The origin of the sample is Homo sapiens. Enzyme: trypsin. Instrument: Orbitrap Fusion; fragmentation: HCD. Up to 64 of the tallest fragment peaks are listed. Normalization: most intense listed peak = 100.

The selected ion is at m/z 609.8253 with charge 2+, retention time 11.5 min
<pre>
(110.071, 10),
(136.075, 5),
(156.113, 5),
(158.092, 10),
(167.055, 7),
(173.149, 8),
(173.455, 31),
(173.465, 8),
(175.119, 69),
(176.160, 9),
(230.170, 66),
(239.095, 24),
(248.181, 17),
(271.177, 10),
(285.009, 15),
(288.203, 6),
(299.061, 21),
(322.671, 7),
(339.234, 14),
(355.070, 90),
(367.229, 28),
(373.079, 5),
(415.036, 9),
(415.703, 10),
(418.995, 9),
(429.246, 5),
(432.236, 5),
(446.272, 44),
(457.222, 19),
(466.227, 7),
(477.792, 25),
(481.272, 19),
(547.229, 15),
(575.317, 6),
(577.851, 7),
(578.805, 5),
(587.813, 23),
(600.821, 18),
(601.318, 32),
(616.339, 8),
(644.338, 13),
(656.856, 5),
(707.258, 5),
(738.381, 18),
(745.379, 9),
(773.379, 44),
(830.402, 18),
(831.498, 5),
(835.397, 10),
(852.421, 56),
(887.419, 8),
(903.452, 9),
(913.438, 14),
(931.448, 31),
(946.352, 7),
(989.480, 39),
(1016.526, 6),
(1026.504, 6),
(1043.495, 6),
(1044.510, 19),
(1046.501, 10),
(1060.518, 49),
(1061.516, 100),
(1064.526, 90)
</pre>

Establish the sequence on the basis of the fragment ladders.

From precursor m/z 609.8253 and charge 2+, the neutral mass comes to 1217.636 Da.

Stepping through the y ions from the C-terminus, beginning from water plus a proton (19.018):
y1 175.119: +156.101 = R
y2 288.203: +113.084 = L/I
y4 446.272: +158.069 = perhaps A + S, or G + T (order unknown)
y5 575.317: +129.045 = E
y6 738.381: +163.064 = Y
y7 852.421: +114.040 = N
Subtract the last y ion from the whole peptide (MH+): 366.22 = H with the terminal +229.16

The b ions, taken from the N-terminus, build up from a proton (1.007):
b1 367.229: +366.222 = H with the terminal +229.16
b2 481.272: +114.043 = N
b3 644.338: +163.066 = Y
b4 773.379: +129.041 = E
b5 830.402: +57.023 = G
b6 931.448: +101.046 = T
From the last b ion to the whole peptide (MH+, less water): 269.18 = perhaps L/I + R (order unknown)

This spectrum was matched to (tmt)-HNYEGTLR, which has a computed mass of 1217.636 Da. Note that the steps do not separate L from I.

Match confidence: 99%
Peaks accounted for: 175.119 [y1]; 230.170 [intact tag]; 852.421 [y7]; 446.272 [y4]; 773.379 [b4]; 601.318 [precursor-NH3++]; 931.448 [b6]; 367.229 [b1]; 481.272 [b2]; 457.222 [b6-H2O++]; 830.402 [b5]; 738.381 [y6]; 600.821 [precursor-H2O++]; 913.438 [b6-H2O]; 339.234 [a1]; 644.338 [b3]; 415.703 [b5++]; 271.177 [y2-NH3]; 110.071 [Imm-H]; 835.397 [y7-NH3]; 158.092 [y1-NH3]; 745.379 [a4]; 903.452 [a6]; 616.339 [a3]; 466.227 [b6++]; 575.317 [y5]; 288.203 [y2]; 429.246 [y4-NH3]; 136.075 [Imm-Y]